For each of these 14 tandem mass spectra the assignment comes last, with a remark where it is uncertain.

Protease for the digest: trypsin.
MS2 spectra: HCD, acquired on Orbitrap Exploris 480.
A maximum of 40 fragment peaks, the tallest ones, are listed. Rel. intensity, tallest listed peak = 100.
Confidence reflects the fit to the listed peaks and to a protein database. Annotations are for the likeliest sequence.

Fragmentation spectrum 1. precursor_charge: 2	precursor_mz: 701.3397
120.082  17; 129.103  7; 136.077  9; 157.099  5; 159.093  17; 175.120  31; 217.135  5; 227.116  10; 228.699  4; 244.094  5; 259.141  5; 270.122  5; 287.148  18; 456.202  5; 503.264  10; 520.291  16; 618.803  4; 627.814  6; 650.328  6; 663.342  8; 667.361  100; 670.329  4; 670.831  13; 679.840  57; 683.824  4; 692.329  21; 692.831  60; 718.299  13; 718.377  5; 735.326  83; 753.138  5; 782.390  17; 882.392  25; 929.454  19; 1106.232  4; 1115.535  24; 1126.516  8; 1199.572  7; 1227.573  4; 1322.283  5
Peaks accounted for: {"175.120": "y1", "520.291": "y4", "667.361": "y5", "782.390": "y6", "929.454": "y7", "1115.535": "y8", "287.148": "b2", "735.326": "b5", "882.392": "b6", "1126.516": "b8", "1227.573": "b9", "259.141": "y2-17", "503.264": "y4-17", "650.328": "y5-17", "627.814": "y9-17^2", "270.122": "b2-17", "456.202": "b3-17", "718.299": "b5-17", "1199.572": "a9", "692.831": "prec-17^2", "120.082": "F immonium", "159.093": "W immonium"}
Sequence: [+43.0058]-SRWFDFPFTR, 85%
PTMs: carbamylation on the N-terminus | Bond coverage: 7 of 9

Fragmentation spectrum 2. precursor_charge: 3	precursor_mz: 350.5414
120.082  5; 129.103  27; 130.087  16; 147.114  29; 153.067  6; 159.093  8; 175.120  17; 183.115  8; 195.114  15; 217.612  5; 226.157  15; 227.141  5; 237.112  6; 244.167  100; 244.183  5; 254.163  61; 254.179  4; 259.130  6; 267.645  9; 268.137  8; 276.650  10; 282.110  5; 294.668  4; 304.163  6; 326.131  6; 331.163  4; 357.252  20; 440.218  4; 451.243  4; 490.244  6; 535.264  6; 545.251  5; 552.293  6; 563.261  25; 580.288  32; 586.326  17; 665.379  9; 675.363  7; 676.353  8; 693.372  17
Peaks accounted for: {"147.114": "y1", "244.167": "y2", "357.252": "y3", "254.163": "b2", "451.243": "b4", "580.288": "b5", "693.372": "b6", "129.103": "y1-18", "130.087": "y1-17", "226.157": "y2-18", "227.141": "y2-17", "217.612": "b4-17^2", "563.261": "b5-17", "675.363": "b6-18", "552.293": "a5", "665.379": "a6", "440.218": "int(QS[-18.0106]EI)"}
Sequence: RPQS[-18.0106]EIIPK, 60%; RPQSE[-18.0106]IIPK, 25%

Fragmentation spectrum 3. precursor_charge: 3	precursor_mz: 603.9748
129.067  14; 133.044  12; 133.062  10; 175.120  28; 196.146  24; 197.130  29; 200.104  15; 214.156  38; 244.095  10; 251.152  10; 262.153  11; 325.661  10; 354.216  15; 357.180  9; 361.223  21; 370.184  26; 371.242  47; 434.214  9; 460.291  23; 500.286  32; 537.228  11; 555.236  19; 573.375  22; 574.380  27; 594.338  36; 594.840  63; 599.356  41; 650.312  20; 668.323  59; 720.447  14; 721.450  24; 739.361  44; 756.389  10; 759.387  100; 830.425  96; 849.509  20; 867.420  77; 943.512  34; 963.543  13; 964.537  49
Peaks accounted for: {"175.120": "y1", "371.242": "y3", "500.286": "y4", "599.356": "y5", "759.387": "y6", "830.425": "y7", "943.512": "y8", "251.152": "b2", "555.236": "b5", "668.323": "b6", "739.361": "b7", "370.184": "b7^2", "867.420": "b8", "434.214": "b8^2", "354.216": "y3-17", "537.228": "b5-18", "650.312": "b6-18", "325.661": "b6-18^2", "197.130": "int(PV)", "200.104": "int(AQ)", "133.044": "C(cam) immonium"}
Sequence: HLC[+57.0215]GSLAQLAC[+57.0215]VEPVR, 99%
PTMs: carbamidomethylation on C3 and carbamidomethylation on C11 | Bond coverage: 11 of 15 | Cleavage: one end was not made by the enzyme

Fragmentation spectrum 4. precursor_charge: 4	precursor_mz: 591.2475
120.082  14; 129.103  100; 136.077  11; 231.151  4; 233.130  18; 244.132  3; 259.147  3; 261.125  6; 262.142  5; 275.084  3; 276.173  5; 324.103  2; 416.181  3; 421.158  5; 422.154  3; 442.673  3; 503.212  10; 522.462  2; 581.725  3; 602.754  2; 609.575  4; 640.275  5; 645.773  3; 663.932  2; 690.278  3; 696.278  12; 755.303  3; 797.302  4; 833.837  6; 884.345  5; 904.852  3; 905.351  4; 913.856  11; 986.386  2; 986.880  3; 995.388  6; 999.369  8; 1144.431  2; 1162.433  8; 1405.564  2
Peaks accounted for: {"262.142": "y2", "416.181": "y4", "503.212": "y5", "640.275": "y6", "755.303": "y7", "884.345": "y8", "442.673": "y8^2", "999.369": "y9", "1162.433": "y10", "581.725": "y10^2", "645.773": "y11^2", "1405.564": "y12", "833.837": "y14^2", "913.856": "y15^2", "609.575": "y15^3", "995.388": "y16^2", "663.932": "y16^3", "696.278": "y17^3", "522.462": "y17^4", "276.173": "b2", "129.103": "y1-18", "244.132": "y2-18", "1144.431": "y10-18", "904.852": "y15-18^2", "905.351": "y15-17^2", "986.386": "y16-18^2", "986.880": "y16-17^2", "259.147": "b2-17", "233.130": "int(PY-28)", "261.125": "int(PY)", "275.084": "int(C[+57.0215]N)", "324.103": "int(YC[+57.0215])", "421.158": "int(PYC[+57.0215])", "422.154": "int(C[+57.0215]NF)", "797.302": "int(PYC[+57.0215]NFD)", "120.082": "F immonium", "136.077": "Y immonium"}
Sequence: FKPYC[+57.0215]NFDKYDEDHSGD[-18.0106]DK, 70%; FKPYC[+57.0215]NFDKYDEDHS[-18.0106]GDDK, 10%; FKPYC[+57.0215]NFDKYDEDHSGDD[-18.0106]K, 5%

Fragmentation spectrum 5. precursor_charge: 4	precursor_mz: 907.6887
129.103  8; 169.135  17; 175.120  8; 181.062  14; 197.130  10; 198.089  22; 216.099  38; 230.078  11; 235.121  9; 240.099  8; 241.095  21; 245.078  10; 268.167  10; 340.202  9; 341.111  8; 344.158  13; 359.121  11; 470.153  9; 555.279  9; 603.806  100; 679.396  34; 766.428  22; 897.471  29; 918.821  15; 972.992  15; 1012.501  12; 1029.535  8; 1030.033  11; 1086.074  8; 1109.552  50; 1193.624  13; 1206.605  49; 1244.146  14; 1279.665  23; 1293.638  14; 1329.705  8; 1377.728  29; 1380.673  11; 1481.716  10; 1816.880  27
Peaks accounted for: none
Sequence: no confident match

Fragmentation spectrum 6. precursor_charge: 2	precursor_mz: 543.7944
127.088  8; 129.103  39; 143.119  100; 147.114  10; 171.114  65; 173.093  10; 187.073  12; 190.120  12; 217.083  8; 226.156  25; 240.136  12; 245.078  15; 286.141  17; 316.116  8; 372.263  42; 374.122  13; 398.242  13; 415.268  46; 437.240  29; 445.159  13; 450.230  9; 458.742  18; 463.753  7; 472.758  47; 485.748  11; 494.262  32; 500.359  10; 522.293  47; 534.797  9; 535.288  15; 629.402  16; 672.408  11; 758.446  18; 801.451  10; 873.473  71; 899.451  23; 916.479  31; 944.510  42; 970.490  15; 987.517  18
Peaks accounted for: {"147.114": "y1", "415.268": "y3", "672.408": "y5", "801.451": "y6", "916.479": "y7", "458.742": "y7^2", "987.517": "y8", "494.262": "y8^2", "171.114": "b2", "286.141": "b3", "129.103": "y1-18", "398.242": "y3-17", "899.451": "y7-17", "450.230": "y7-17^2", "970.490": "y8-17", "485.748": "y8-17^2", "143.119": "a2", "535.288": "prec-17^2", "187.073": "int(AD)", "217.083": "int(DE-28)", "226.156": "int(KP)", "245.078": "int(DE)", "316.116": "int(ADE)", "374.122": "int(DEE)", "445.159": "int(ADEE)"}
Sequence: VADEEKPK[+43.0058]K, 50%; VADEEK[+43.0058]PKK, 10%; [+43.0058]-VADEEKPKK, 5%

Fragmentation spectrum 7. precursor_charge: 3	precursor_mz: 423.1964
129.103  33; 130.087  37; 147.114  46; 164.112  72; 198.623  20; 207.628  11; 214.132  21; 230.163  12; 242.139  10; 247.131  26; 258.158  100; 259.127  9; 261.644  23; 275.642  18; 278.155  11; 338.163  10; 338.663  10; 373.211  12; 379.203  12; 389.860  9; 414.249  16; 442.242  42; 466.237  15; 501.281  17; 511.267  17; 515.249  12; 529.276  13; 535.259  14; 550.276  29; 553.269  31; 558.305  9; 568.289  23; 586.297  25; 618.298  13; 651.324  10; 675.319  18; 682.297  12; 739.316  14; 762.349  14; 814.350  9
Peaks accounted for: {"147.114": "y1", "278.155": "y2", "379.203": "y3", "466.237": "y4", "535.259": "y5", "682.297": "y6", "739.316": "y7", "258.158": "b2", "442.242": "b4", "529.276": "b5", "586.297": "b6", "129.103": "y1-18", "130.087": "y1-17", "259.127": "y5-18^2", "618.298": "y6-64", "675.319": "y7-64", "762.349": "y8-64", "511.267": "b5-18", "568.289": "b6-18", "230.163": "a2", "414.249": "a4", "501.281": "a5", "558.305": "a6"}
Sequence: RTPSSGM[+15.9949]S[-18.0106]STMK, 75%; RTPSSGM[+15.9949]SS[-18.0106]TMK, 5%

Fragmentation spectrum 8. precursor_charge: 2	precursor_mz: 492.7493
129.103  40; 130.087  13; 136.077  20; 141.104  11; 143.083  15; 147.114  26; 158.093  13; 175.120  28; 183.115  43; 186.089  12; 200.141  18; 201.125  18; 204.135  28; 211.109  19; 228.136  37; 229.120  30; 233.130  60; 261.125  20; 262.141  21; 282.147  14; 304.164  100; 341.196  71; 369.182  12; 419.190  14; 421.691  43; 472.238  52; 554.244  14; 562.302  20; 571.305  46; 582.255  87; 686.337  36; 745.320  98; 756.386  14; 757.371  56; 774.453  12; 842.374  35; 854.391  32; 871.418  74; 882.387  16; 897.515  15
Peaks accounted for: {"147.114": "y1", "204.135": "y2", "341.196": "y3", "472.238": "y4", "571.305": "y5", "686.337": "y6", "757.371": "y7", "871.418": "y8", "228.136": "b2", "129.103": "y1-18", "130.087": "y1-17", "854.391": "y8-17", "211.109": "b2-17", "282.147": "b3-17", "200.141": "a2"}
Sequence: LNAN[+0.9840]VMHGK, 99%
PTMs: deamidation on N4 | Bond coverage: 8 of 8

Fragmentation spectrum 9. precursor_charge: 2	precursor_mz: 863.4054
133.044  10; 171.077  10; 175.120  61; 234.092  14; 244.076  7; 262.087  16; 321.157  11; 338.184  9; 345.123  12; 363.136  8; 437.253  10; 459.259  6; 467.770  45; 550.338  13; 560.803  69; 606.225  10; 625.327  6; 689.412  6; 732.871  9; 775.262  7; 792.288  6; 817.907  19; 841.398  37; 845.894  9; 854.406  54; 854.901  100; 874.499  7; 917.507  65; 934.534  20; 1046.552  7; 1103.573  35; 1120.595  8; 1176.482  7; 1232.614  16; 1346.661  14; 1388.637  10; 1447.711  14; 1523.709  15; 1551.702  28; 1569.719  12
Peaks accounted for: {"175.120": "y1", "338.184": "y2", "437.253": "y3", "550.338": "y4", "934.534": "y7", "467.770": "y7^2", "1120.595": "y9", "560.803": "y9^2", "625.327": "y10^2", "732.871": "y12^2", "262.087": "b2", "363.136": "b3", "606.225": "b5", "792.288": "b7", "1176.482": "b10", "1388.637": "b12", "1551.702": "b13", "321.157": "y2-17", "689.412": "y5-17", "917.507": "y7-17", "459.259": "y7-17^2", "1046.552": "y8-17", "1103.573": "y9-17", "1232.614": "y10-17", "1346.661": "y11-17", "1447.711": "y12-17", "244.076": "b2-18", "345.123": "b3-18", "775.262": "b7-17", "133.044": "a1", "234.092": "a2", "1523.709": "a13", "854.406": "prec-18^2", "854.901": "prec-17^2"}
Sequence: C[+57.0215]TTNEGEPMRIVYR, 99%
PTMs: carbamidomethylation on C1 | Bond coverage: 9 of 13 | Cleavage: one end was not made by the enzyme

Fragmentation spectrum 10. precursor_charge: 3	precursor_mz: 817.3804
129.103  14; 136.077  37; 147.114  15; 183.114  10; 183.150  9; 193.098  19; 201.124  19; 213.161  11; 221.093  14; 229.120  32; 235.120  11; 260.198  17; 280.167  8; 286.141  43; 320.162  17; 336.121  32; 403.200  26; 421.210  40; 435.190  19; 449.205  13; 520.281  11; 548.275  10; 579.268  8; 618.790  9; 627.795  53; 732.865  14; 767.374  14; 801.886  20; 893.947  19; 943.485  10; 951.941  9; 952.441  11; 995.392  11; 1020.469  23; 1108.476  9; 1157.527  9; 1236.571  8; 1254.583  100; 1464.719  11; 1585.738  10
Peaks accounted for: {"147.114": "y1", "260.198": "y2", "1020.469": "y8", "1157.527": "y9", "579.268": "y9^2", "1254.583": "y10", "627.795": "y10^2", "1464.719": "y12", "732.865": "y12^2", "951.941": "y16^2", "229.120": "b2", "286.141": "b3", "449.205": "b4", "548.275": "b5", "129.103": "y1-18", "1236.571": "y10-18", "618.790": "y10-18^2", "767.374": "y13-98^2", "201.124": "a2", "421.210": "a4", "520.281": "a5", "193.098": "int(GY-28)", "213.161": "int(VL)", "221.093": "int(GY)", "235.120": "int(PH)", "320.162": "int(GYV)", "336.121": "int(DGY)", "435.190": "int(DGYV)", "136.077": "Y immonium", "952.441": "y16^2 M+1"}
Sequence: LDGYVLASS[+79.9663]PIPHSDWNEELK, 95%
PTMs: phosphorylation on S9 | Bond coverage: 10 of 20

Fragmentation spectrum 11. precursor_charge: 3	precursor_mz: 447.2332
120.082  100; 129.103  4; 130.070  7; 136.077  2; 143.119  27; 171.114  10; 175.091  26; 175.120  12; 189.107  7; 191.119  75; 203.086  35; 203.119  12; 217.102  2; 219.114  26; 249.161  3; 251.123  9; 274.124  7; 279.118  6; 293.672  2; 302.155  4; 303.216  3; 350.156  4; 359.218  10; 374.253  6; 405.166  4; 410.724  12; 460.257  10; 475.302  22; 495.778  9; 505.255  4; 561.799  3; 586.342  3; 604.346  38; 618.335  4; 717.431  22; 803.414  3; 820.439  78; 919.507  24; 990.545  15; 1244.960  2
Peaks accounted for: {"175.120": "y1", "303.216": "y2", "374.253": "y3", "475.302": "y4", "604.346": "y5", "717.431": "y6", "359.218": "y6^2", "820.439": "y7", "410.724": "y7^2", "919.507": "y8", "460.257": "y8^2", "990.545": "y9", "495.778": "y9^2", "219.114": "b2", "350.156": "b3", "293.672": "y5-18^2", "803.414": "y7-17", "191.119": "a2", "143.119": "int(AV-28)", "171.114": "int(AV)", "175.091": "int(MA-28)", "189.107": "int(CI-28)", "203.086": "int(MA)", "217.102": "int(CI)", "251.123": "int(FM-28)", "274.124": "int(AVC)", "279.118": "int(FM)", "302.155": "int(MAV)", "405.166": "int(MAVC)", "120.082": "F immonium"}
Sequence: AFMAVCIETAKR, 99%
PTMs: none | Bond coverage: 10 of 11

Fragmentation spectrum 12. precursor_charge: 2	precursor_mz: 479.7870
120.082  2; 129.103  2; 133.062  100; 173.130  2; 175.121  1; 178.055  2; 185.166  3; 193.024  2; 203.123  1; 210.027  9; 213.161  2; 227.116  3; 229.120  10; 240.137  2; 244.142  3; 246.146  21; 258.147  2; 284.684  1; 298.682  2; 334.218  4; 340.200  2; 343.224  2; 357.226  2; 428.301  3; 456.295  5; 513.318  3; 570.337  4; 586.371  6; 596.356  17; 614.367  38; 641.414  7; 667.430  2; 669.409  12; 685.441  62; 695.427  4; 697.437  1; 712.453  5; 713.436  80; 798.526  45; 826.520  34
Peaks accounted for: {"133.062": "y1", "246.146": "y2", "244.142": "b2", "357.226": "b3", "456.295": "b4", "513.318": "b5", "614.367": "b6", "713.436": "b7", "826.520": "b8", "229.120": "y2-17", "227.116": "b2-17", "340.200": "b3-17", "596.356": "b6-18", "298.682": "b6-18^2", "695.427": "b7-18", "428.301": "a4", "586.371": "a6", "685.441": "a7", "798.526": "a8", "185.166": "int(LV-28)", "213.161": "int(LV)", "240.137": "int(VGT-18)", "258.147": "int(VGT)"}
Sequence: SRLVGTVLN, 99%
PTMs: none | Bond coverage: 7 of 8 | Cleavage: one end was not made by the enzyme

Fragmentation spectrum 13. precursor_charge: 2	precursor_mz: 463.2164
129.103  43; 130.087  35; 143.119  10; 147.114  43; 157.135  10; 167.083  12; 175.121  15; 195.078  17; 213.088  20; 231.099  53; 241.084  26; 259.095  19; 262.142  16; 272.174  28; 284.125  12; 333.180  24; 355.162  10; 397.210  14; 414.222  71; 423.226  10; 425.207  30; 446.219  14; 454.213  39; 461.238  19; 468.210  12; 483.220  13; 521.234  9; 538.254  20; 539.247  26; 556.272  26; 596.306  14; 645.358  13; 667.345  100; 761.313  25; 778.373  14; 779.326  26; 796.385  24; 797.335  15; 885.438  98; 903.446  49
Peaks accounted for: {"147.114": "y1", "284.125": "y2", "355.162": "y3", "483.220": "y4", "596.306": "y5", "667.345": "y6", "796.385": "y7", "259.095": "b2", "779.326": "b7", "129.103": "y1-18", "130.087": "y1-17", "778.373": "y7-18", "241.084": "b2-18", "425.207": "b4-18", "761.313": "b7-18", "231.099": "a2", "454.213": "prec-18^2"}
Sequence: EEALQADK with a sodium ion in place of a proton (+21.982 Da) (unlocalised), 90%

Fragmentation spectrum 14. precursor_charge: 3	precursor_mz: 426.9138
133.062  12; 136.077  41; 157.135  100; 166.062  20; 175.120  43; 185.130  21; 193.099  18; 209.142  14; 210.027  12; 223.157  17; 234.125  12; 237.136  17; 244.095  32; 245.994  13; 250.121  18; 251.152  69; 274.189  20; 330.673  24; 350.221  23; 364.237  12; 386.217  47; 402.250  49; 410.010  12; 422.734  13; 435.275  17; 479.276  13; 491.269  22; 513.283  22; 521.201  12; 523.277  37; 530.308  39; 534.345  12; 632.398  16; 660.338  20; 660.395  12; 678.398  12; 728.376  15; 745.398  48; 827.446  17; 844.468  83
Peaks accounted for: {"175.120": "y1", "274.189": "y2", "402.250": "y3", "530.308": "y4", "745.398": "y7", "844.468": "y8", "422.734": "y8^2", "491.269": "y9^2", "185.130": "b2", "435.275": "b4", "534.345": "b5", "678.398": "b7", "513.283": "y4-17", "728.376": "y7-17", "827.446": "y8-17", "660.395": "b7-18", "157.135": "a2", "209.142": "int(HV-28)", "223.157": "int(LH-28)", "237.136": "int(HV)", "251.152": "int(LH)", "350.221": "int(LHV)", "364.237": "int(ILH)"}
Sequence: AILHVGSAQQVR, 99%
PTMs: none | Bond coverage: 9 of 11 | Cleavage: one end was not made by the enzyme